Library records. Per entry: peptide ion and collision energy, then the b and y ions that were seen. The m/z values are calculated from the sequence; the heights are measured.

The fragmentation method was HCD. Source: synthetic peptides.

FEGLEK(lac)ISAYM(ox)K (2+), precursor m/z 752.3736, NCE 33
147.113|54 = y1;277.118|85 = b2;294.148|32 = y2;334.140|100 = b3;
445.237|10 = b7++;457.212|43 = y3;528.249|26 = y4;576.266|12 = b5;
615.281|84 = y5;728.365|45 = y6;776.383|9 = b6;928.481|46 = y7;
976.499|9 = b8;1057.523|32 = y8;1170.608|11 = y9;1227.629|38 = y10

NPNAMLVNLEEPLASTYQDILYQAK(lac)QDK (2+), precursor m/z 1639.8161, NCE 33
212.103|41 = b2;326.146|27 = b3;390.198|23 = y3;397.183|100 = b4;
528.224|50 = b5;590.314|58 = y4;641.308|70 = b6;661.352|79 = y5;
740.376|53 = b7;789.410|31 = y6;952.473|82 = y7;967.503|22 = b9;
1065.557|53 = y8;1178.642|32 = y9;1293.668|28 = y10;1843.907|23 = y15

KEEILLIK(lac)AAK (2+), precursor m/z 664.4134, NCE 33
147.113|68 = y1;218.150|29 = y2;258.145|32 = b2;289.187|44 = y3;
387.187|21 = b3;489.303|75 = y4;500.271|26 = b4;520.324|6 = b8++;
602.387|52 = y5;613.356|22 = b5;715.471|72 = y6;726.440|28 = b6;
828.555|100 = y7;839.524|36 = b7;941.639|46 = y8;1039.640|15 = b8;
1070.682|93 = y9;1110.677|7 = b9;1181.714|12 = b10;1199.725|81 = y10

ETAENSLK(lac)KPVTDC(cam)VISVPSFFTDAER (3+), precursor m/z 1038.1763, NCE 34
175.119|11 = y1;231.098|2 = b2;302.135|2 = b3;375.199|15 = y3;
431.177|2 = b4;490.226|1 = y4;535.251|4 = y9++;591.273|5 = y5;
738.342|6 = y6;745.336|2 = b7;872.925|2 = b15++;885.410|4 = y7;
945.452|4 = b8;972.442|8 = y8;1069.495|100 = y9;1073.547|2 = b9;
1168.563|8 = y10;1255.595|23 = y11;1269.668|5 = b11;1368.679|12 = y12;
1467.748|3 = y13;1485.743|4 = b13

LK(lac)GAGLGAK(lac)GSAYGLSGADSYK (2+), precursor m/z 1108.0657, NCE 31
147.113|19 = y1;310.176|11 = y2;314.207|76 = b2;371.229|65 = b3;
397.208|52 = y3;442.266|41 = b4;499.287|63 = b5;512.235|19 = y4;
583.272|4 = y5;612.372|41 = b6;640.294|35 = y6;669.393|11 = b7;
727.326|78 = y7;740.430|29 = b8;744.906|3 = b15++;773.873|2 = y15++;
840.410|13 = y8;852.452|1 = b18++;887.436|18 = y18++;897.431|87 = y9;
940.546|13 = b9;951.466|32 = y20++;953.481|2 = b20++;1051.524|20 = y21++;
1060.495|58 = y10;1084.600|5 = b11;1131.532|27 = y11;1155.637|5 = b12;
1218.564|27 = y12;1275.585|100 = y13;1318.700|5 = b13;1375.722|2 = b14;
1475.701|40 = y14;1488.806|8 = b15;1546.738|15 = y15;1603.760|74 = y16;
1716.844|8 = y17;1773.865|25 = y18;1844.902|2 = y19;1901.924|57 = y20

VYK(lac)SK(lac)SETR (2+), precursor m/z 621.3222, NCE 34
175.119|10 = y1;263.139|7 = b2;276.167|11 = y2;346.682|1 = y5++;
390.198|2 = y6++;405.209|3 = y3;463.255|10 = b3;490.256|10 = y7++;
492.241|15 = y4;550.287|1 = b4;571.788|8 = y8++;692.357|18 = y5;
779.389|100 = y6;979.505|75 = y7;1142.569|13 = y8

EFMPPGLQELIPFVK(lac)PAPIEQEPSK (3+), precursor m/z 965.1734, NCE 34
147.113|1 = y1;277.118|18 = b2;331.198|14 = y3;408.159|2 = b3;
460.240|5 = y4;464.243|13 = y8++;548.288|4 = y10++;588.299|5 = y5;
648.346|2 = y11++;659.286|3 = b6;717.341|13 = y6;772.370|3 = b7;
900.428|2 = b8;927.478|43 = y8;998.515|7 = y9;1029.471|8 = b9;
1095.568|100 = y10;1142.555|12 = b10;1255.639|18 = b11;1295.684|15 = y11;
1638.874|9 = y14

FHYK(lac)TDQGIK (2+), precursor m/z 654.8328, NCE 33
147.113|34 = y1;260.197|8 = y2;285.135|100 = b2;317.218|6 = y3;
445.277|22 = y4;448.198|26 = b3;512.769|3 = y8++;560.304|6 = y5;
581.299|42 = y9++;661.352|18 = y6;861.468|28 = y7;864.389|6 = b6;
1024.531|84 = y8;1049.469|12 = b8

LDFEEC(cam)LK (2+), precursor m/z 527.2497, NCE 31
147.113|20 = y1;229.118|64 = b2;260.197|13 = y2;376.187|4 = b3;
413.194|11 = y6++;420.228|28 = y3;470.708|1 = y7++;505.229|1 = b4;
549.270|45 = y4;634.272|3 = b5;678.313|45 = y5;794.303|2 = b6;
825.381|100 = y6;907.387|1 = b7;940.408|74 = y7

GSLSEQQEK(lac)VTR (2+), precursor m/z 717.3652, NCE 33
145.061|17 = b2;175.119|100 = y1;258.145|24 = b3;276.167|46 = y2;
345.177|39 = b4;375.235|38 = y3;575.351|33 = y4;588.796|20 = y9++;
704.394|30 = y5;832.452|44 = y6;960.511|66 = y7;1089.553|63 = y8;
1158.564|20 = b10;1176.585|87 = y9

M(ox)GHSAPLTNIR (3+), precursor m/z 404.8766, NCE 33
171.565|1 = b3++;175.119|29 = y1;205.064|1 = b2;215.081|2 = b4++;
250.600|5 = b5++;252.150|1 = y4++;288.203|14 = y2;299.126|5 = b6++;
342.123|15 = b3;357.219|3 = y6++;402.246|31 = y3;406.192|1 = b8++;
429.155|11 = b4;500.192|50 = b5;503.294|100 = y4;597.245|4 = b6;
616.378|27 = y5;710.329|4 = b7;713.430|12 = y6;784.468|1 = y7;
871.500|1 = y8

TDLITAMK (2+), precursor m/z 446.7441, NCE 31
147.113|100 = y1;217.082|86 = b2;278.153|29 = y2;330.166|26 = b3;
338.707|3 = y6++;349.190|25 = y3;443.250|12 = b4;450.238|71 = y4;
563.322|62 = y5;676.406|68 = y6;791.433|33 = y7